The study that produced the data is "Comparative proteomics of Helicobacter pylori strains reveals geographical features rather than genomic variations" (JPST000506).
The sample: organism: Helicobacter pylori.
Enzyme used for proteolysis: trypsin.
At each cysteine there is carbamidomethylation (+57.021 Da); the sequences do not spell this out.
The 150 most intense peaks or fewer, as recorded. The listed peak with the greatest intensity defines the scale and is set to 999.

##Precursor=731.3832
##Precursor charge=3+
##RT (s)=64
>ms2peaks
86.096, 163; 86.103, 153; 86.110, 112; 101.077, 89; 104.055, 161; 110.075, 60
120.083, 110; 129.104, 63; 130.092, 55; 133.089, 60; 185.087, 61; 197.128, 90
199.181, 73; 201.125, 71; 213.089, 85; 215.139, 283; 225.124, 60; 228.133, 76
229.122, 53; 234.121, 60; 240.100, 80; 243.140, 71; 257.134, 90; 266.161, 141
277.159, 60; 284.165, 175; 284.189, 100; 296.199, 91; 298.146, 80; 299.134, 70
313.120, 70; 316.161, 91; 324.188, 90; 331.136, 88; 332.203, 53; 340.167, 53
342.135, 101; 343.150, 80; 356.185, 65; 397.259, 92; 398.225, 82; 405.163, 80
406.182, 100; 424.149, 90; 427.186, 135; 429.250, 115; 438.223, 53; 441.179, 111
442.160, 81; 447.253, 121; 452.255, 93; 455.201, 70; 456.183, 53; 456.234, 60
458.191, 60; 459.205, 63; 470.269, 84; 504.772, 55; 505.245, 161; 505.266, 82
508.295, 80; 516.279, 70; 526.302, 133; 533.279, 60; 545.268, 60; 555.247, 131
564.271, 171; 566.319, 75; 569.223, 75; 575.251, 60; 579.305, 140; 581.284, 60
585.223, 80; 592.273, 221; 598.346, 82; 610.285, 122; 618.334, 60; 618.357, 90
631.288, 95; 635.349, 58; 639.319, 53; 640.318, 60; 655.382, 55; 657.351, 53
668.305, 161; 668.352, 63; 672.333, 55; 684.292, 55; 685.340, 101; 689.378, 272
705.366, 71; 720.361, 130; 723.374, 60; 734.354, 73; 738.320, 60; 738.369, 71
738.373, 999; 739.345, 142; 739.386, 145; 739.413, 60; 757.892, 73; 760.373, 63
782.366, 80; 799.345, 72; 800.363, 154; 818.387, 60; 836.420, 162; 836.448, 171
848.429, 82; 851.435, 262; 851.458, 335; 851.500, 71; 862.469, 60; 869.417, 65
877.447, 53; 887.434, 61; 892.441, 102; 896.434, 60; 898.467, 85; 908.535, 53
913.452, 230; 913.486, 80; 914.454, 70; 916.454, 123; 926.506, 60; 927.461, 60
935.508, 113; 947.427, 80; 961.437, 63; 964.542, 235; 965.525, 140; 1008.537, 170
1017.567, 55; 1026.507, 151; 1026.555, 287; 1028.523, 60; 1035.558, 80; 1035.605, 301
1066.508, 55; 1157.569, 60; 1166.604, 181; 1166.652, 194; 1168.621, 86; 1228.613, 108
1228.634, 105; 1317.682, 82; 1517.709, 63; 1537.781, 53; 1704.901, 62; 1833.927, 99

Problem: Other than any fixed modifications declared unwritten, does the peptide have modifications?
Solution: None to report.

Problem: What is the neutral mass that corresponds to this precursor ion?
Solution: Computed: 2191.128 Da. Method: (m/z − 1.00728) × 3.

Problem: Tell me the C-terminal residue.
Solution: Lysine, symbol K.

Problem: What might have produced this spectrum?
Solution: ELVQQSDLIMALLPDELHK
Confidence in the match: 99%

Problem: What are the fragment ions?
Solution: 738.373 y6, 851.458 y7, 1026.555 b9, 215.139 a2, 964.542 y8, 913.452 b8, 592.273 int(PDELH), 1166.604 y10, 284.165 y2, 1008.537 b9-H2O, 86.096 L/I immonium, 104.055 M immonium, 800.363 b7, 266.161 y2-H2O, 526.302 y4, 720.361 y6-H2O, 429.250 int(LIMA), 1228.634 b11, 685.340 b6, 1833.927 y16-NH3, 452.255 b4-H2O, 397.259 y3, 324.188 b3-H2O, 470.269 b4, 508.295 y4-H2O, 782.366 b7-H2O, 1035.558 y9, 914.454 b8 iso1, 1704.901 y15-H2O, 225.124 b2-H2O, 896.434 b8-NH3, 581.284 b5-NH3, 1157.569 b10, 1017.567 y9-H2O, 657.351 a6